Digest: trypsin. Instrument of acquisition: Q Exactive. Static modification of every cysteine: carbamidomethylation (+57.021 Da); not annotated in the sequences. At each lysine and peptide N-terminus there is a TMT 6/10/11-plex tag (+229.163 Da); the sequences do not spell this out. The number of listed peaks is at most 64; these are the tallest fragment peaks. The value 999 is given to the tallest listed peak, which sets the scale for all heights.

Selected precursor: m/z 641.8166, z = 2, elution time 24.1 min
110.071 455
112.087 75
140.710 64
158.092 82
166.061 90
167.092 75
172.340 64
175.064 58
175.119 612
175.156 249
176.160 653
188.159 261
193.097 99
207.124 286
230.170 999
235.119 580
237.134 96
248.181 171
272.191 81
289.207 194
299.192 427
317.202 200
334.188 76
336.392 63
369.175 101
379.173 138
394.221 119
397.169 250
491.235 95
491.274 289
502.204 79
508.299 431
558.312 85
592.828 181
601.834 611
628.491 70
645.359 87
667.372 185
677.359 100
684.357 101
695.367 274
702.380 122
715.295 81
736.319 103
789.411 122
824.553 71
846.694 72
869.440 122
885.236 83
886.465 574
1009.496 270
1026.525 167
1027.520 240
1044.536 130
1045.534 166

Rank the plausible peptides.
1) S(ph)PSGHPHVR, probability 0.99

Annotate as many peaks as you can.
mz,ion
110.071,immonium H
112.087,immonium R-NH3
158.092,y1-NH3
175.119,y1
230.170,whole tag
334.188,PHV internal
369.175,a1
379.173,PSGH internal
394.221,y3-NH3
397.169,b1
491.274,y4-NH3
508.299,y4
592.828,precursor-H3PO4++
645.359,y5
677.359,b5-H3PO4
702.380,y6
789.411,y7
869.440,y8-NH3
886.465,y8

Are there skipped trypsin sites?
No, none.